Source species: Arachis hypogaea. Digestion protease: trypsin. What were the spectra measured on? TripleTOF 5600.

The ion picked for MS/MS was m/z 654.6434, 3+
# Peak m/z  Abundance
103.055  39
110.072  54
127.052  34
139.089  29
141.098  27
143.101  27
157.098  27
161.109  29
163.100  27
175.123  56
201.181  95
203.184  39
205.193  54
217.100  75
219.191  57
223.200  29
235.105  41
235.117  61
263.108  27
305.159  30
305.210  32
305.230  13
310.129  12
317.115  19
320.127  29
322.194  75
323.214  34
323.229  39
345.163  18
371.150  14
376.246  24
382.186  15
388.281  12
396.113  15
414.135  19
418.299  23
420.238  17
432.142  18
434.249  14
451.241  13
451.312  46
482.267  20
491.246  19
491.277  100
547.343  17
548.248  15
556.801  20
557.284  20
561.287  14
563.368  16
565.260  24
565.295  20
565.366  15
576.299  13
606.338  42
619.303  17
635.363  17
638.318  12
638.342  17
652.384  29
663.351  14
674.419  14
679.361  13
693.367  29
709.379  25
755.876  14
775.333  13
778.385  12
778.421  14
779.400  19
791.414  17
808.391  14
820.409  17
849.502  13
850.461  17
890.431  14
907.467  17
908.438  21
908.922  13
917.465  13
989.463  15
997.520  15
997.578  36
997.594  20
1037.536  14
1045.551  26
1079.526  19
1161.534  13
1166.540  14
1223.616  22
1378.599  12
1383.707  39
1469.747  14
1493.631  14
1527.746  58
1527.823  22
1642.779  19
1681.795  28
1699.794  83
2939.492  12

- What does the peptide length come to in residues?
  The peptide has 15 residues.

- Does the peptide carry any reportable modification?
  Yes, namely an iTRAQ 8-plex tag on K11.

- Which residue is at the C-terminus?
  The residue is arginine (R).

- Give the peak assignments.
  * 997.578 = y5
* 556.801 = y6++
* 606.338 = y7++
* 1383.707 = y9
* 1527.746 = y11
* 1642.779 = y12
* 1699.794 = y13
* 263.108 = b2
* 320.127 = b3
* 305.159 = y2-NH3
* 548.248 = y4-NH3
* 755.876 = y11-NH3++
* 1681.795 = y13-H2O
* 235.105 = a2
* 305.210 = whole tag

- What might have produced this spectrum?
  - FDGDGSGDVDK(itraq8)NEFR (0.99)

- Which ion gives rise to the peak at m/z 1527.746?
  m/z 1527.746: y11, the last 11 residues (GSGDVDKNEFR), charge 1+.